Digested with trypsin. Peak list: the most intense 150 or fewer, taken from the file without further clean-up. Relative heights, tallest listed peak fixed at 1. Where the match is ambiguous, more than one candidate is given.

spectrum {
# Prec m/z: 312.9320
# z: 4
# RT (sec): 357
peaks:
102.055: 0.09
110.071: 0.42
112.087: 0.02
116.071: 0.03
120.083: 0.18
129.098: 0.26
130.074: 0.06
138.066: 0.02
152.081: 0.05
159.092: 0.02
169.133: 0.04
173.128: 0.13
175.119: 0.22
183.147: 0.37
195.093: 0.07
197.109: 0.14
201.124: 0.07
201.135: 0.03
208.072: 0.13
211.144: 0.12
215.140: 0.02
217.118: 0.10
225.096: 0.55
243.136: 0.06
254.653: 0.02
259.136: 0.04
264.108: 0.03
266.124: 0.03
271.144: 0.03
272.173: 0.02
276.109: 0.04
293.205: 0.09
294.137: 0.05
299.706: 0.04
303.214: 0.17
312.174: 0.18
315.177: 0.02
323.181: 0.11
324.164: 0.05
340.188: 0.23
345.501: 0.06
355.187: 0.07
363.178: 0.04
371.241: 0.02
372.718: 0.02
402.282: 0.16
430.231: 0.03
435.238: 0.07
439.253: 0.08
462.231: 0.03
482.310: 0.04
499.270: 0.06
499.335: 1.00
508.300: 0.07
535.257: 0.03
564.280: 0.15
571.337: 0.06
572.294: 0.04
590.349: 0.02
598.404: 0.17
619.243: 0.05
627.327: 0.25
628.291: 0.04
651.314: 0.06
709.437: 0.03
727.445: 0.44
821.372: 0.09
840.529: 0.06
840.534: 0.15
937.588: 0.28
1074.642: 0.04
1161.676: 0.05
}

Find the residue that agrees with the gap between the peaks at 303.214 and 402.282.
Gap of 99.068 observed, consistent with residue mass 99.068 for valine (V).

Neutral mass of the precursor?
Neutral mass = 4 × (m/z − 1.00728) = 1247.699 Da.

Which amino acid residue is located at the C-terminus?
Arginine (R)

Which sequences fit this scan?
SSHPIEVPVKR (firm)

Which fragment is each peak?
102.055: imm(E)
110.071: imm(H)
112.087: imm(R-NH3)
175.119: y1
211.144: internal PI
215.140: internal IE-CO
243.136: internal IE
299.706: y5++
303.214: y2
340.188: internal PIE
402.282: y3
435.238: internal SHPI
439.253: internal PIEV
482.310: y4-NH3
499.335: y4
598.404: y5
651.314: b6
709.437: y6-H2O
727.445: y6
840.529: y7
937.588: y8
1074.642: y9
1161.676: y10

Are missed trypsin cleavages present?
1, C-terminal to K10.

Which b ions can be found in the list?
b6.

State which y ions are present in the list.
y1, y2, y3, y4, y5, y6, y7, y8, y9 and y10.